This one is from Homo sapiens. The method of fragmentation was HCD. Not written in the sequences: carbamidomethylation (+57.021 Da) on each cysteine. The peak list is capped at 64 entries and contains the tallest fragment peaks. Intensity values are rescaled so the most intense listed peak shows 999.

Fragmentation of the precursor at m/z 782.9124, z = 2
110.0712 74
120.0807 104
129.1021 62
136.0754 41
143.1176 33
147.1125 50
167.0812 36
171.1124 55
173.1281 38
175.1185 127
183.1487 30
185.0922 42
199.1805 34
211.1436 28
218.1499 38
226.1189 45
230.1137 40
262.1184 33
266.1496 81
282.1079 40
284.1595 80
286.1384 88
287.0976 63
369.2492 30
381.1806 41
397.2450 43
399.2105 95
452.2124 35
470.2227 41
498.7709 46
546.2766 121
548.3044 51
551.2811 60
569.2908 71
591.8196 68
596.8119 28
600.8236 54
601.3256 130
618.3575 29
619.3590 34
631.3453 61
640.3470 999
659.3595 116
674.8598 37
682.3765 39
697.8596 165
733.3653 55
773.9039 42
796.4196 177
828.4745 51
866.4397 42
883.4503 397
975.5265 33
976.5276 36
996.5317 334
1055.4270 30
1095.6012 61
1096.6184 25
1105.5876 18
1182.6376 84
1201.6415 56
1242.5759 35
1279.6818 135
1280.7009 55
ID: VADPSVISHLFSHR
Estimated confidence: 99%
Mods: none
Calculated monoisotopic mass: 1563.8158 Da
Backbone bonds with an ion: 11 of 13
Neutral mass: 1563.810 Da
Residues whose order the peaks leave open: V1-A2, S12-H13
Explained peaks: 640.3470 [y11^2+]; 883.4503 [y7]; 996.5317 [y8]; 796.4196 [y6]; 697.8596 [y12^2+]; 1279.6818 [y11]; 175.1185 [y1]; 546.2766 [y4]; 659.3595 [y5]; 120.0807 [F immonium]; 399.2105 [y3]; 286.1384 [b3]; 1182.6376 [y10]; 266.1496 [internal-PSV-H2O]; 284.1595 [internal-PSV]; 110.0712 [H immonium]; 569.2908 [b6]; 591.8196 [y10^2+]; 1095.6012 [y9]; 631.3453 [y11-H2O^2+]; 551.2811 [b6-H2O]; 171.1124 [b2]; 548.3044 [y9^2+]; 498.7709 [y8^2+]; 397.2450 [internal-PSVI]; 185.0922 [internal-PS]; 773.9039 [p-H2O^2+]; 470.2227 [b5]; 682.3765 [b7]; 167.0812 [internal-PS-H2O]; 452.2124 [b5-H2O]; 143.1176 [a2]